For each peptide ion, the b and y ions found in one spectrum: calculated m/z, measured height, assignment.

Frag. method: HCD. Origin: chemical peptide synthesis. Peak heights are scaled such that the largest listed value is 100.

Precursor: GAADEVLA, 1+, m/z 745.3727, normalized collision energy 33
m_z = 129.066, ab = 37, ann = b2;
m_z = 200.103, ab = 31, ann = b3;
m_z = 203.139, ab = 20, ann = y2;
m_z = 302.207, ab = 7, ann = y3;
m_z = 315.130, ab = 100, ann = b4;
m_z = 444.173, ab = 88, ann = b5;
m_z = 543.241, ab = 58, ann = b6;
m_z = 656.325, ab = 10, ann = b7

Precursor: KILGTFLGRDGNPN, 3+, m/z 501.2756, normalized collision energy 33
m_z = 133.061, ab = 11, ann = y1;
m_z = 230.114, ab = 25, ann = y2;
m_z = 242.186, ab = 7, ann = b2;
m_z = 355.270, ab = 4, ann = b3;
m_z = 412.292, ab = 2, ann = b4;
m_z = 495.244, ab = 2, ann = y9++;
m_z = 513.340, ab = 7, ann = b5;
m_z = 551.324, ab = 2, ann = b10++;
m_z = 579.835, ab = 8, ann = b11++;
m_z = 636.857, ab = 100, ann = b12++;
m_z = 660.408, ab = 12, ann = b6;
m_z = 729.327, ab = 4, ann = y7

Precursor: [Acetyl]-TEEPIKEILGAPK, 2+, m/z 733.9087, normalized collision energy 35
m_z = 147.113, ab = 14, ann = y1;
m_z = 244.166, ab = 100, ann = y2;
m_z = 273.108, ab = 6, ann = b2;
m_z = 315.203, ab = 6, ann = y3;
m_z = 372.224, ab = 14, ann = y4;
m_z = 402.151, ab = 15, ann = b3;
m_z = 428.269, ab = 4, ann = y8++;
m_z = 484.811, ab = 2, ann = y9++;
m_z = 485.308, ab = 11, ann = y5;
m_z = 499.203, ab = 6, ann = b4;
m_z = 533.337, ab = 25, ann = y10++;
m_z = 597.858, ab = 3, ann = y11++;
m_z = 598.392, ab = 7, ann = y6;
m_z = 662.380, ab = 2, ann = y12++;
m_z = 727.435, ab = 10, ann = y7;
m_z = 855.530, ab = 14, ann = y8;
m_z = 869.425, ab = 8, ann = b7;
m_z = 968.614, ab = 4, ann = y9;
m_z = 982.509, ab = 5, ann = b8;
m_z = 1065.667, ab = 20, ann = y10;
m_z = 1194.709, ab = 2, ann = y11;
m_z = 1223.652, ab = 1, ann = b11

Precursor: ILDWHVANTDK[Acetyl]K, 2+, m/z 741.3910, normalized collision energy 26
m_z = 147.113, ab = 9, ann = y1;
m_z = 227.175, ab = 14, ann = b2;
m_z = 317.218, ab = 100, ann = y2;
m_z = 342.202, ab = 38, ann = b3;
m_z = 477.754, ab = 29, ann = y8++;
m_z = 570.793, ab = 83, ann = y9++;
m_z = 628.307, ab = 61, ann = y10++;
m_z = 647.336, ab = 28, ann = y5;
m_z = 665.341, ab = 41, ann = b5;
m_z = 684.849, ab = 29, ann = y11++;
m_z = 718.373, ab = 100, ann = y6;
m_z = 764.409, ab = 44, ann = b6;
m_z = 817.441, ab = 80, ann = y7;
m_z = 835.446, ab = 12, ann = b7;
m_z = 954.500, ab = 83, ann = y8;
m_z = 1140.580, ab = 12, ann = y9;
m_z = 1165.564, ab = 53, ann = b10;
m_z = 1255.607, ab = 29, ann = y10;
m_z = 1335.669, ab = 12, ann = b11

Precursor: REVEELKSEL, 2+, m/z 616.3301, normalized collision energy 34
m_z = 132.102, ab = 5, ann = y1;
m_z = 261.145, ab = 3, ann = y2;
m_z = 286.151, ab = 3, ann = b2;
m_z = 348.177, ab = 6, ann = y3;
m_z = 385.219, ab = 5, ann = b3;
m_z = 442.745, ab = 3, ann = b7++;
m_z = 476.271, ab = 14, ann = y4;
m_z = 486.261, ab = 49, ann = b8++;
m_z = 514.262, ab = 20, ann = b4;
m_z = 550.783, ab = 35, ann = b9++;
m_z = 589.356, ab = 4, ann = y5;
m_z = 643.305, ab = 87, ann = b5;
m_z = 756.389, ab = 100, ann = b6;
m_z = 884.484, ab = 67, ann = b7;
m_z = 971.516, ab = 4, ann = b8;
m_z = 1100.558, ab = 1, ann = b9

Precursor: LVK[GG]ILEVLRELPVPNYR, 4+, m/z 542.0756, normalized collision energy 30
m_z = 175.119, ab = 2, ann = y1;
m_z = 213.160, ab = 4, ann = b2;
m_z = 275.143, ab = 32, ann = y4++;
m_z = 338.182, ab = 2, ann = y2;
m_z = 341.237, ab = 1, ann = b5++;
m_z = 405.758, ab = 2, ann = b6++;
m_z = 436.606, ab = 4, ann = b10+++;
m_z = 452.225, ab = 10, ann = y3;
m_z = 455.298, ab = 5, ann = b3;
m_z = 549.278, ab = 100, ann = y4;
m_z = 568.382, ab = 3, ann = b4;
m_z = 589.885, ab = 3, ann = b9++;
m_z = 628.859, ab = 2, ann = y10++;
m_z = 648.346, ab = 2, ann = y5;
m_z = 654.406, ab = 49, ann = b10++;
m_z = 678.393, ab = 3, ann = y11++;
m_z = 681.466, ab = 2, ann = b5;
m_z = 710.948, ab = 34, ann = b11++;
m_z = 742.915, ab = 3, ann = y12++;
m_z = 745.399, ab = 1, ann = y6;
m_z = 759.474, ab = 4, ann = b12++;
m_z = 809.009, ab = 1, ann = b13++;
m_z = 810.508, ab = 2, ann = b6

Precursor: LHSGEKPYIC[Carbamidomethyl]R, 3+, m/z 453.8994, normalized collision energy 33
m_z = 175.119, ab = 7, ann = y1;
m_z = 251.150, ab = 45, ann = b2;
m_z = 335.150, ab = 9, ann = y2;
m_z = 338.182, ab = 4, ann = b3;
m_z = 354.679, ab = 31, ann = y5++;
m_z = 395.204, ab = 1, ann = b4;
m_z = 418.726, ab = 7, ann = y6++;
m_z = 448.234, ab = 30, ann = y3;
m_z = 511.758, ab = 4, ann = y8++;
m_z = 524.246, ab = 4, ann = b5;
m_z = 555.274, ab = 36, ann = y9++;
m_z = 611.297, ab = 37, ann = y4;
m_z = 623.803, ab = 5, ann = y10++;
m_z = 652.341, ab = 2, ann = b6;
m_z = 708.350, ab = 100, ann = y5;
m_z = 836.445, ab = 5, ann = y6;
m_z = 1022.509, ab = 2, ann = y8;
m_z = 1109.541, ab = 1, ann = y9

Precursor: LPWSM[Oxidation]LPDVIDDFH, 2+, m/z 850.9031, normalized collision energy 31
m_z = 156.077, ab = 91, ann = y1;
m_z = 211.144, ab = 30, ann = b2;
m_z = 303.145, ab = 47, ann = y2;
m_z = 397.223, ab = 18, ann = b3;
m_z = 418.172, ab = 19, ann = y3;
m_z = 479.219, ab = 3, ann = y8++;
m_z = 484.255, ab = 11, ann = b4;
m_z = 533.199, ab = 29, ann = y4;
m_z = 609.279, ab = 3, ann = y10++;
m_z = 631.291, ab = 38, ann = b5;
m_z = 646.283, ab = 19, ann = y5;
m_z = 744.375, ab = 24, ann = b6;
m_z = 745.352, ab = 21, ann = y6;
m_z = 745.835, ab = 6, ann = y12++;
m_z = 794.361, ab = 52, ann = y13++;
m_z = 841.428, ab = 1, ann = b7;
m_z = 860.378, ab = 7, ann = y7;
m_z = 956.455, ab = 7, ann = b8;
m_z = 957.431, ab = 100, ann = y8;
m_z = 1055.523, ab = 12, ann = b9;
m_z = 1070.515, ab = 21, ann = y9;
m_z = 1168.607, ab = 3, ann = b10;
m_z = 1217.551, ab = 8, ann = y10;
m_z = 1283.634, ab = 3, ann = b11;
m_z = 1304.583, ab = 25, ann = y11;
m_z = 1398.661, ab = 7, ann = b12;
m_z = 1490.662, ab = 11, ann = y12;
m_z = 1545.729, ab = 2, ann = b13